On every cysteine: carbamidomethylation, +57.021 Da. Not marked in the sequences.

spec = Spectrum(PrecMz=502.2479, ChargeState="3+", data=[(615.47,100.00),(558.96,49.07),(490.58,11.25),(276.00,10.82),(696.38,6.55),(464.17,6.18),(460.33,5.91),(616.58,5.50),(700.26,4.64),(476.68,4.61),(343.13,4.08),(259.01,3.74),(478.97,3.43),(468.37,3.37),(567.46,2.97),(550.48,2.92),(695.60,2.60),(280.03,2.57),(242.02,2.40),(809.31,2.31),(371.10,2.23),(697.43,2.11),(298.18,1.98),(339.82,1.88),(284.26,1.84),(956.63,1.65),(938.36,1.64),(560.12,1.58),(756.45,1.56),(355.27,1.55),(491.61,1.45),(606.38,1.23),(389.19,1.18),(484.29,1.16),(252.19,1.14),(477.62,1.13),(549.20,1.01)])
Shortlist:
#1 DCLCFIEVIAHK, almost certain
Modified residues: only the fixed ones
Calculated monoisotopic mass: 1503.7214 Da
Error: +0.3 ppm
Intensity explained: 71%
Backbone bonds with an ion: 7 of 11
Measured neutral mass: 1503.722 Da
Stretches of unproven order: F5-I6, I9-K12
Matched peaks:
m/z 276.00: b2
m/z 371.10: b3-18
m/z 464.17: y11(3+)
m/z 468.37: y4
m/z 478.97: y8(2+)
m/z 558.96: y9(2+)
m/z 567.46: y5
m/z 615.47: y10(2+)
m/z 695.60: y11(2+)
m/z 809.31: b6
m/z 938.36: b7

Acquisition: Sample organism: Oryza sativa. Shotgun proteogenomics of undifferentiated cultured rice cells to build a proteome database that maps peptides to the rice genome and finds novel gene features. Tryptic digests were analysed unfractionated or after strong cation exchange or isoelectric focusing fractionation. The enzyme used for digestion was trypsin. These spectra were measured on LTQ Orbitrap. Fragment tolerance: 0.5 m/z.